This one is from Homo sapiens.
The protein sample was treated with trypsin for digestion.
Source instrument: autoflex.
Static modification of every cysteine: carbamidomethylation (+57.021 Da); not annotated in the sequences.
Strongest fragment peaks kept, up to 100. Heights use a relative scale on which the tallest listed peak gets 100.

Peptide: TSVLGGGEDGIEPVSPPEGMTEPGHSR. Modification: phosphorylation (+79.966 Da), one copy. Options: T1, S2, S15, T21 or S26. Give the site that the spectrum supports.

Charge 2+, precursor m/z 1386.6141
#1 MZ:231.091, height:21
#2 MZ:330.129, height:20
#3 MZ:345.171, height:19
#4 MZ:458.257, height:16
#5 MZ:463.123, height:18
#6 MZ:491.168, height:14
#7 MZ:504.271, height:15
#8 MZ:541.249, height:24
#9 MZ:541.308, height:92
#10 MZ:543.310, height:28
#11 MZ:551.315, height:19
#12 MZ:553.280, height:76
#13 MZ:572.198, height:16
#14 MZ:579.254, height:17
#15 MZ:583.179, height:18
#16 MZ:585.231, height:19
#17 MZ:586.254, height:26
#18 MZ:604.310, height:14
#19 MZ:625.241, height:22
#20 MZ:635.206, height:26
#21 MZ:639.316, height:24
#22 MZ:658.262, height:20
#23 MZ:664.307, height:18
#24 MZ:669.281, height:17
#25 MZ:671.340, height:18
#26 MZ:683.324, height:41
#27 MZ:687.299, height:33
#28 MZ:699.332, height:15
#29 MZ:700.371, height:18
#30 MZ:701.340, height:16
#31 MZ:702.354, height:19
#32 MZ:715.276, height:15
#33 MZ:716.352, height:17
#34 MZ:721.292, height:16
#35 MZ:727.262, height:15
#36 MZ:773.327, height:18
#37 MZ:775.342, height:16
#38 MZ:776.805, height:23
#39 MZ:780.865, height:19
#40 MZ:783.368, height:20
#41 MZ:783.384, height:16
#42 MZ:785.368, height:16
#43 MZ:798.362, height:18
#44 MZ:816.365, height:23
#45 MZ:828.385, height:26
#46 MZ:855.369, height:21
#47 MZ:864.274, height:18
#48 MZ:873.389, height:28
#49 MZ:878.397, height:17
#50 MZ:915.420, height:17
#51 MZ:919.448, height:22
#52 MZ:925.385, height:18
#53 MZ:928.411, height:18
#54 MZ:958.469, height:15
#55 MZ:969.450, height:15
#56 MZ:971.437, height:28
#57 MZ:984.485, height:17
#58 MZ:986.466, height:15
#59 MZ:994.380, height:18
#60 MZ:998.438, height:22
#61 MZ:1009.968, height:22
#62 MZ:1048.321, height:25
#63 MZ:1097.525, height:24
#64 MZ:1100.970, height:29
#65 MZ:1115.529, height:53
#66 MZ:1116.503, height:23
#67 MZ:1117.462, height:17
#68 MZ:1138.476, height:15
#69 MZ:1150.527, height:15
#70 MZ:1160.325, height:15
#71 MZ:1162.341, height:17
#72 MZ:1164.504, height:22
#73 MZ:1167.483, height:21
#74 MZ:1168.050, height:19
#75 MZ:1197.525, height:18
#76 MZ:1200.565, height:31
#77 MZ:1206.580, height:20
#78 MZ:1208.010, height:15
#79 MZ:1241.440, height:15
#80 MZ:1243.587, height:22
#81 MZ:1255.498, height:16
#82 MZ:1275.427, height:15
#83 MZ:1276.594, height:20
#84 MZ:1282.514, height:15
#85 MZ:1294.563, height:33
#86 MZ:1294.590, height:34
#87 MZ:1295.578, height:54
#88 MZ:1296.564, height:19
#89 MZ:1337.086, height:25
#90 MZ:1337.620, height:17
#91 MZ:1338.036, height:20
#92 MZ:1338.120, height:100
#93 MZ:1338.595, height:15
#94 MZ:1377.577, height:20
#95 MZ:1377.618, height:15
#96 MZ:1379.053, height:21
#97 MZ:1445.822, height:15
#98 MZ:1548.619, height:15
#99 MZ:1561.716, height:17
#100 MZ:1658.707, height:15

Looking at y7+ at 783.368, y9+ at 971.437 and y12+ at 1294.590, the match is with S15, not with T21. What is seen for y5+ at 553.280, y9+ at 971.437 and y12+ at 1294.590 fits S15 and does not fit S26. There is a fit between b10+ at 873.389, y20++ at 1100.970 and b12+ at 1115.529 and S15, and none between b10+ at 873.389, y20++ at 1100.970 and b12+ at 1115.529 and S2. Result: site S15, TSVLGGGEDGIEPVS[+79.9663]PPEGMTEPGHSR.

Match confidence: very strong
Annotated peaks: 553.280 -> y5+ | 783.368 -> y7+ | 971.437 -> y9+ | 1197.525 -> y11+ | 1294.590 -> y12+ | 1100.970 -> y20++ | 458.257 -> b5+ | 701.340 -> b8+ | 816.365 -> b9+ | 873.389 -> b10+ | 986.466 -> b11+ | 1115.529 -> b12+ | 664.307 -> y6-H2O+ | 1243.587 -> y25-H3PO4++ | 683.324 -> b8-H2O+ | 798.362 -> b9-H2O+ | 855.369 -> b10-H2O+ | 1337.620 -> parent-H3PO4++ | 1377.618 -> parent-H2O++